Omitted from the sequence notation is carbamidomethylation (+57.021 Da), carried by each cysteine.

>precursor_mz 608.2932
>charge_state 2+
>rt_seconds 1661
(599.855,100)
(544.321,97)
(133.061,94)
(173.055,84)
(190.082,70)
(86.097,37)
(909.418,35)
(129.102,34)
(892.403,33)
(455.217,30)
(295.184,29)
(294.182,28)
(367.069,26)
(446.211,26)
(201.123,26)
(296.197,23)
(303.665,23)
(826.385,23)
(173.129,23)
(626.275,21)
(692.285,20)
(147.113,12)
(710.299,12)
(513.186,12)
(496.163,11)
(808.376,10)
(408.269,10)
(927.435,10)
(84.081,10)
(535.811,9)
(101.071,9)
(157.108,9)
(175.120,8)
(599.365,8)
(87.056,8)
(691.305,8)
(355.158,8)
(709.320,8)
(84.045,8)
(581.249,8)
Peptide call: QSCHITVTVGN (99%)
Elemental formula: C49H82N16O18S | Precursor error: +0.4 ppm | Explained intensity: 50% | Bonds covered: 6 of 10 | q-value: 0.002 | Precursor neutral mass: 1214.572 Da | Order not fixed by the main ion series: Q1-H4, T6-V7
Peaks accounted for: 133.061 is y1, 190.082 is y2, 513.186 is b4, 626.275 is b5, 826.385 is b7, 927.435 is b8, 173.055 is y2-NH3, 496.163 is b4-NH3, 710.299 is b6-NH3, 355.158 is b6-H2O(2+), 808.376 is b7-H2O, 909.418 is b8-H2O, 455.217 is b8-H2O(2+), 101.071 is a1, 173.129 is internal-TV-CO, 201.123 is internal-TV, 84.045 is Imm-Q-NH3, 86.097 is Imm-L/I, 87.056 is Imm-N

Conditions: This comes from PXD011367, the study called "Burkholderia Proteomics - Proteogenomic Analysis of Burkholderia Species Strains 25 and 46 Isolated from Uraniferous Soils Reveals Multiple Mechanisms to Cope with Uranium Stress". Sample origin: Burkholderia sp. H5.7(2011). Two Burkholderia strains isolated from uranium-contaminated soil were grown in microcosms with or without uranyl nitrate to study how they cope with uranium stress. Cell proteomes from treated and untreated cultures at day 1, the time of maximum uranium depletion, were compared by label-free shotgun proteomics alongside genome sequencing. Sample details: strain: SRS-46; genome: SAMN08567954; material: cells; treatment: untreated (no uranium); dose: 0 µM uranium; time: 1 day; medium: 4 M medium with 0.04% yeast extract. Proteolysis: trypsin. Instrument = Q Exactive.